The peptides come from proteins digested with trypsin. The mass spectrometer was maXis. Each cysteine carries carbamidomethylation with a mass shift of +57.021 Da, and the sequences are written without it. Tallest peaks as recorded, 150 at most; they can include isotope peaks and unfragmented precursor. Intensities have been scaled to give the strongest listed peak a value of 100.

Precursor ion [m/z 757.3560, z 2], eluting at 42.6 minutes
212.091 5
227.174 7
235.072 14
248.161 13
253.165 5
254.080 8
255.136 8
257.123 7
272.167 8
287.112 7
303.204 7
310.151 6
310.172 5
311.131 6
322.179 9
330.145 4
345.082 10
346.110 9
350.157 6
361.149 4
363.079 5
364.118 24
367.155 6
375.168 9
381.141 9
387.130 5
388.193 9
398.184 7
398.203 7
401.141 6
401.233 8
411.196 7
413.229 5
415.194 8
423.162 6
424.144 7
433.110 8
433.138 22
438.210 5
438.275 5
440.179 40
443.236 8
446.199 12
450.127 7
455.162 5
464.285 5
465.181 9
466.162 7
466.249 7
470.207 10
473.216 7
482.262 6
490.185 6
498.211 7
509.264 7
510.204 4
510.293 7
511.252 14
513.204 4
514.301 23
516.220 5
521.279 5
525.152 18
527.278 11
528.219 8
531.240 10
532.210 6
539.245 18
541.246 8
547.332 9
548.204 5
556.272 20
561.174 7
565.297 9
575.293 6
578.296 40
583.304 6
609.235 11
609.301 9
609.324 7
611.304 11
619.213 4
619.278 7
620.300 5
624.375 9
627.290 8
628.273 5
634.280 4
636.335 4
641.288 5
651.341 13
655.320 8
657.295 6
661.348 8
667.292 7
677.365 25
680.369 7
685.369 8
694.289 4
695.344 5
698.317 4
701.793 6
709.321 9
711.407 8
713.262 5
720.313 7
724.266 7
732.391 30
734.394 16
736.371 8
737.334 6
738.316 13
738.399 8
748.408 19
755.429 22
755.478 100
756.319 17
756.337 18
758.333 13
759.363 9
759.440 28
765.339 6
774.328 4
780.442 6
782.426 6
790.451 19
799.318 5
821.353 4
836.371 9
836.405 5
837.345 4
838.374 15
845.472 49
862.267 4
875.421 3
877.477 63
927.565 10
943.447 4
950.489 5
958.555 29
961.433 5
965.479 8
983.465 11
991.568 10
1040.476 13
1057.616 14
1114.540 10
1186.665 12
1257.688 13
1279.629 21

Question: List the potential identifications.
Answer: SM[+15.9949]ECISLVGM[+15.9949]AVGK
Conf.: 99%
Close rivals: none

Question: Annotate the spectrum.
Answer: 303.204 = y3, 521.279 = y5, 578.296 = y6, 677.365 = y7, 790.451 = y8, 877.477 = y9, 1279.629 = y12, 235.072 = b2, 364.118 = b3, 724.266 = b6, 837.345 = b7, 514.301 = y6-CH4SO, 346.110 = b3-H2O, 619.213 = b5-H2O
Another precursor seems to contribute: QQAEVILADGQLTK (2+, m/z 757.41): 248.161 = y2, 257.123 = b2, 556.272 = b5, 661.348 = y6, 732.391 = y7, 845.472 = y8, 958.555 = y9, 1186.665 = y11